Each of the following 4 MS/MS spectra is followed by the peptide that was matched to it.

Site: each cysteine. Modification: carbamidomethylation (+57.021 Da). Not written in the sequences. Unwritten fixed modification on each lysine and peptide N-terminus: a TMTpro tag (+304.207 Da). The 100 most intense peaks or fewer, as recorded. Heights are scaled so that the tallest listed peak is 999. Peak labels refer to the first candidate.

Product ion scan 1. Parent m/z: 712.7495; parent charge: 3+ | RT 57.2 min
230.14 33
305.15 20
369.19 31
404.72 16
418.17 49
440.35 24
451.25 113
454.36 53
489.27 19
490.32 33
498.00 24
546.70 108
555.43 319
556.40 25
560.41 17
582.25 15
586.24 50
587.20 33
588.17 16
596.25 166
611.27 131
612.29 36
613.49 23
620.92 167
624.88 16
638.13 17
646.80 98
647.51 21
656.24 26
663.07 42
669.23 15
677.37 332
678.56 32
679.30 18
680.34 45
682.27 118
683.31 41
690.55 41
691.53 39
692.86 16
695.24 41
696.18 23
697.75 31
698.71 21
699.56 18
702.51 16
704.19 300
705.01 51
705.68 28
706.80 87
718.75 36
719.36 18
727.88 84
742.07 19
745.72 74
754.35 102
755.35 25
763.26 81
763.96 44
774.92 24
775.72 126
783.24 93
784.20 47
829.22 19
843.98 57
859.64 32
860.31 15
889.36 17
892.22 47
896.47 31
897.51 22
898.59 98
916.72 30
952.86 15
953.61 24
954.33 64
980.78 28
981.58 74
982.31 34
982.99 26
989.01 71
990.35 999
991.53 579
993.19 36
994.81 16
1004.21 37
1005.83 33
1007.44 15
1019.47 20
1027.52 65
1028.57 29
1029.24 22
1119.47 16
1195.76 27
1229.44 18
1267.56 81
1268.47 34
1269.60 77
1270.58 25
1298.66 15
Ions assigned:
y1+	451.25
y2+	611.27
y3+	682.27
y4+	783.24
y5+	896.47
y6+	1027.52
b1++	369.19
b5++	555.43
b6++	620.92
b7++	677.37
b8++	727.88
b9++	763.26
b9-H2O++	754.35
b5-H2O++ or b5-NH3++	546.70
precursor-H2O+++	706.80
y2+ isotope	612.29
y3+ isotope	683.31
y4+ isotope	784.20
y5+ isotope	897.51
y6+ isotope	1028.57
Leading candidate: KAVSDMLTACK
Chance of being right: 99%
Competing matches: none found
Explained intensity: 31%
Observed mass: 2135.227 Da
Order not fixed by the main ion series: A2-D5

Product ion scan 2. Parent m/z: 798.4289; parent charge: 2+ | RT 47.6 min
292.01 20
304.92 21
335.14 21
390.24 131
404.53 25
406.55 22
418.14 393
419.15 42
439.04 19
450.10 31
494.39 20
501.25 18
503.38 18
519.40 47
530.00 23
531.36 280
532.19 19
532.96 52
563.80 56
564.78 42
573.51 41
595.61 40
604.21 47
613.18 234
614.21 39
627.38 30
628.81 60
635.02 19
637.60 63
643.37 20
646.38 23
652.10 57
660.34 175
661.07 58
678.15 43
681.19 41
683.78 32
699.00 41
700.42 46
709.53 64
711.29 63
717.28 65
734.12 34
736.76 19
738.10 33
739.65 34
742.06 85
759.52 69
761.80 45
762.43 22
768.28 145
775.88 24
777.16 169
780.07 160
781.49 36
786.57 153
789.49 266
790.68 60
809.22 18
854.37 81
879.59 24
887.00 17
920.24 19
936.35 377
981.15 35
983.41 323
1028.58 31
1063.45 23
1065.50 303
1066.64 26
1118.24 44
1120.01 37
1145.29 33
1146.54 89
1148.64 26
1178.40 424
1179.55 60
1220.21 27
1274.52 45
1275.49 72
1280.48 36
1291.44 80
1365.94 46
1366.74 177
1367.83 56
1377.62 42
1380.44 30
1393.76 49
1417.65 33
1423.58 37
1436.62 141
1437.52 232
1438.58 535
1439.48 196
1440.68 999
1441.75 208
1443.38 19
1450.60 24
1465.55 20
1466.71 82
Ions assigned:
y3+	450.10
y4+	613.18
y5+	742.06
y7+	936.35
y8+	1065.50
y9+	1178.40
b1+	418.14
b2+	531.36
b3+	660.34
b4+	717.28
b5+	854.37
b6+	983.41
b7+	1146.54
b8+	1274.52
a1+	390.24
precursor-H2O++	789.49
b1+ isotope	419.15
b2+ isotope	532.19
y4+ isotope	614.21
y8+ isotope	1066.64
y9+ isotope	1179.55
Leading candidate: LIEGHEYQFR
Chance of being right: 99%
Competing matches: none found
Explained intensity: 38%
Observed mass: 1594.843 Da
Order not fixed by the main ion series: F9-R10

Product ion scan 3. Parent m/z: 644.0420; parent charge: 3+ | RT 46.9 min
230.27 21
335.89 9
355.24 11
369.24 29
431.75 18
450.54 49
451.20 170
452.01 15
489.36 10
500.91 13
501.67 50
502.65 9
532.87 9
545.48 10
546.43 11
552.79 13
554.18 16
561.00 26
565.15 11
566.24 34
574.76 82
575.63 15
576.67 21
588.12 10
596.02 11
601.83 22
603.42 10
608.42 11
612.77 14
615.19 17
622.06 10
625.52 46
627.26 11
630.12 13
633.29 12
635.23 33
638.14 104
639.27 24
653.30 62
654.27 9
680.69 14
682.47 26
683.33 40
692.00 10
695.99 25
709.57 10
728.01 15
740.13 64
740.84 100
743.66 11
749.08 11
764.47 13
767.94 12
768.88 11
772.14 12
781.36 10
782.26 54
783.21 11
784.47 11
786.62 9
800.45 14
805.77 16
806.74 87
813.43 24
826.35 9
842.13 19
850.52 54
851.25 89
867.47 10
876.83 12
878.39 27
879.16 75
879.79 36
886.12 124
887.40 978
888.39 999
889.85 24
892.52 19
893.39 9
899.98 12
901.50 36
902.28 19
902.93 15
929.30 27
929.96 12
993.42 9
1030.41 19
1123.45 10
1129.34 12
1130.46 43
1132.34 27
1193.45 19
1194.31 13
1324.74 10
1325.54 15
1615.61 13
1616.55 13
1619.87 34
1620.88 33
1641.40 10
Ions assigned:
y1+	451.20
y2+	566.24
y3+	653.30
y4+	782.26
y5+	929.30
b1++	369.24
b4++	574.76
b7++	740.84
y3-H2O+	635.23
precursor-H2O+++	638.14
y1+ isotope	452.01
y3+ isotope	654.27
y4+ isotope	783.21
Leading candidate: KYTFESDK
Chance of being right: 99%
Competing matches: none found
Explained intensity: 16%
Observed mass: 1929.104 Da
Order not fixed by the main ion series: Y2-T3

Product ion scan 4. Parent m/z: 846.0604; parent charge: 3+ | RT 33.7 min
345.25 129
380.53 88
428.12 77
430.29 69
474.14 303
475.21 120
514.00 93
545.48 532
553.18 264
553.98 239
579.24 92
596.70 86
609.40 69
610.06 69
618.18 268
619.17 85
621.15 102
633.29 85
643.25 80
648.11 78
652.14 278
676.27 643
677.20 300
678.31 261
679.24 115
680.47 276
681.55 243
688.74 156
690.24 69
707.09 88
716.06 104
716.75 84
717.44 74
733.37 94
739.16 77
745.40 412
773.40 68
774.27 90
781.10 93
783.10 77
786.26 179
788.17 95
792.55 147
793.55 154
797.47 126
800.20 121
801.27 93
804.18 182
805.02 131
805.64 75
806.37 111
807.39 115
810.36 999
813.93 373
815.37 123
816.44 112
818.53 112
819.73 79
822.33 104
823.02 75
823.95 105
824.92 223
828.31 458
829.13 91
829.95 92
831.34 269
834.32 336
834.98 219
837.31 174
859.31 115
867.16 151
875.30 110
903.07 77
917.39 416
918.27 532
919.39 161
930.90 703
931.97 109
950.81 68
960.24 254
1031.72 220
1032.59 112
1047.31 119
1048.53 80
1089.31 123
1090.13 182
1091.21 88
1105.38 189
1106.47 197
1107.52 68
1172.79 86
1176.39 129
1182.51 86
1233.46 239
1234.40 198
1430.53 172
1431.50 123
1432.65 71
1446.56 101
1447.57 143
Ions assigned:
y6+	618.18
y7+	733.37
y9+	875.30
y11+	1047.31
y12+	1176.39
y13+	1233.46
b3++	345.25
b5+	859.31
b5++	430.29
b6++	474.14
b11++	745.40
b14++	867.16
b16++	960.24
y6+ isotope	619.17
y13+ isotope	1234.40
Leading candidate: SCHAVSQTQGEGDAADGEIGSR
Chance of being right: 99%
Competing matches: none found
Explained intensity: 15%
Observed mass: 2535.159 Da
Order not fixed by the main ion series: S1-H3, A4-V5, Q7-Q9, G12-D13, G17-R22

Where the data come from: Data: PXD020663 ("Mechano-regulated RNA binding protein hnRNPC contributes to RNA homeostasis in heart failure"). The biological material was derived from Homo sapiens. FASP tryptic digestion, TMTpro 16-plex or TMT 10-plex labelling, basic reversed-phase prefractionation into 10 concatenated fractions, nanoLC on C18 Orbitrap Fusion Lumos, data-dependent SPS-MS3 reporter quantitation. The sample was digested using trypsin. Instrument: Orbitrap Fusion Lumos (fragmentation by CID). Expect fragment mass errors of up to 0.5 m/z.